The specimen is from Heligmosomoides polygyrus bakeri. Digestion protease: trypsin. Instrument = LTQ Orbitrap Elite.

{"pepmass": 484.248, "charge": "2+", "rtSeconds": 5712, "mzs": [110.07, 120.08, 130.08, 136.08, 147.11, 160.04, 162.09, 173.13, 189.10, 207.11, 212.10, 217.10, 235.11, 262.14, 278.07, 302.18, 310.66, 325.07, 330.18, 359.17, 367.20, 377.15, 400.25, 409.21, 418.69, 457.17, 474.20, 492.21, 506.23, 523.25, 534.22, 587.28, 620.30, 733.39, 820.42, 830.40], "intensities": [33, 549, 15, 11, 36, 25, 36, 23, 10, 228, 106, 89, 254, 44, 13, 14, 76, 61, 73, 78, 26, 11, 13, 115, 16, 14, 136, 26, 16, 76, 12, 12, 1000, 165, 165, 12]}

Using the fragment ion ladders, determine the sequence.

The precursor at m/z 484.248 with charge 2+ has a neutral mass of 966.481 Da.

Beginning at water plus a proton (19.018), read the y ions from the C-terminus:
y(n) 409.21: +390.19 = an open gap
y(n) 523.25: +114.04 = N
y(n) 620.30: +97.05 = P
y(n) 733.39: +113.09 = L/I
y(n) 820.42: +87.03 = S
End of the y ladder to MH+: 147.07 = F

The steps fix FSLPN<390.19>, where a mass stands for residues that they leave open. Leu and Ile weigh the same, so both are written L.

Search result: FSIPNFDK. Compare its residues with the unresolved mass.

FDK weighs 390.190, for the gap of 390.19.
Calculated mass 966.481 Da; observed 966.481 Da.

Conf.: confident, 99%
Matched peaks:
* 409.21 = y3
* 523.25 = y4
* 620.30 = y5
* 310.66 = y5++
* 733.39 = y6
* 367.20 = y6++
* 820.42 = y7
* 235.11 = b2
* 506.23 = y4-NH3
* 217.10 = b2-H2O
* 330.18 = b3-H2O
* 207.11 = a2
* 212.10 = internal PN
* 359.17 = internal PNF
* 474.20 = internal PNFD
* 120.08 = Imm-F